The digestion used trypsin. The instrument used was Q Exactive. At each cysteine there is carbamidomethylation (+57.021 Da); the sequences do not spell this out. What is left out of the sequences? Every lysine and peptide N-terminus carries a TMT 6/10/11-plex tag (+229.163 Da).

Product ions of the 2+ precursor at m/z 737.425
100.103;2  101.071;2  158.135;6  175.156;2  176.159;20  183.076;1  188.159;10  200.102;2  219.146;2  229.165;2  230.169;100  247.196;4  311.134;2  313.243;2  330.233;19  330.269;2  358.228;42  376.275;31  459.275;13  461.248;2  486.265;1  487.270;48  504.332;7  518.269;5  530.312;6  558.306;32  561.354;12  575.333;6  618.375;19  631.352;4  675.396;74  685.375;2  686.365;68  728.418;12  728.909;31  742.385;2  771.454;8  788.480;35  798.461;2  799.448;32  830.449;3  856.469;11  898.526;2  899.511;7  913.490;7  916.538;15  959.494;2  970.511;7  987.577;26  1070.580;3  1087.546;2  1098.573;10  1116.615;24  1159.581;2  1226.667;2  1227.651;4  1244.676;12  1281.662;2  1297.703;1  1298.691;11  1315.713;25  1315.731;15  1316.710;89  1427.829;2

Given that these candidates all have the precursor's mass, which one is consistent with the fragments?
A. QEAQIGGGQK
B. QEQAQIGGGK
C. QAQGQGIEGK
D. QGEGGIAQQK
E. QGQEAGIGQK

Answer: A
The matched b and y ions number 18 for A, 8 for B, 5 for C, 7 for D and 9 for E.

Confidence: firm
Fragment assignments: 101.071 = imm Q, 200.102 = internal-AQ, 230.169 = cleaved tag, 330.233 = a1, 358.228 = b1, 376.275 = y1, 459.275 = a2, 487.270 = b2, 504.332 = y2, 530.312 = a3, 558.306 = b3, 561.354 = y3, 618.375 = y4, 675.396 = y5, 686.365 = b4, 728.418 = precursor-H2O²⁺, 728.909 = precursor-NH3²⁺, 771.454 = y6-NH3, 788.480 = y6, 799.448 = b5, 856.469 = b6, 899.511 = y7-NH3, 913.490 = b7, 916.538 = y7, 970.511 = b8, 987.577 = y8, 1070.580 = a9, 1098.573 = b9, 1116.615 = y9